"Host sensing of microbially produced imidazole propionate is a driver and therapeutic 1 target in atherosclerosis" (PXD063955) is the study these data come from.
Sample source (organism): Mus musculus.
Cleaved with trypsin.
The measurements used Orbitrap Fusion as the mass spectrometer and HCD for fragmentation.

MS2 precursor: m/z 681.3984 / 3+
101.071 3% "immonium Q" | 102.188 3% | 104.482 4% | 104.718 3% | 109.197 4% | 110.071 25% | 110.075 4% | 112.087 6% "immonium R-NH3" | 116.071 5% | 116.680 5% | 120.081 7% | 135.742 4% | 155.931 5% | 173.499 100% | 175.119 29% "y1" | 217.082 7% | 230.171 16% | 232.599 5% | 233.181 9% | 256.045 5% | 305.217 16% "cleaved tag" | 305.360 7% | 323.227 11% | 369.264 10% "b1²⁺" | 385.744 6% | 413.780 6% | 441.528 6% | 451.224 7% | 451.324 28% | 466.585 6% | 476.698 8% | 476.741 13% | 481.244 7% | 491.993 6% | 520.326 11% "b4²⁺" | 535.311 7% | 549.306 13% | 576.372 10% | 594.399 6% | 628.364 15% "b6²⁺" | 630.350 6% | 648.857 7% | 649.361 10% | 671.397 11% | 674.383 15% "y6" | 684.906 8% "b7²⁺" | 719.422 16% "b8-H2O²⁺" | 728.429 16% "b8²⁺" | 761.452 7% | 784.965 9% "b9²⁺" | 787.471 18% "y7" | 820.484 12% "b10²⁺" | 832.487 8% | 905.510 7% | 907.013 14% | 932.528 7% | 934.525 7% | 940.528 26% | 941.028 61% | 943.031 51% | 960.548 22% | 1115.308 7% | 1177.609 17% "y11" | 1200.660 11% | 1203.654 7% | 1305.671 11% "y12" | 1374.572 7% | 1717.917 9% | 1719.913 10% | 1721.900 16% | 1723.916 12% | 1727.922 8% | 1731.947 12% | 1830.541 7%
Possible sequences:
- (tmtpro)-K(tmtpro)QSSSEISLAVER (0.99)
Molecular formula: C75[13C]14H154N20[15N]4O29 | Precursor error: +3.4 ppm | Explained intensity: 23% | Bond coverage: 9 of 12 | Neutral mass: 2041.173 Da | Order taken from the database: S5-E6, V11-E12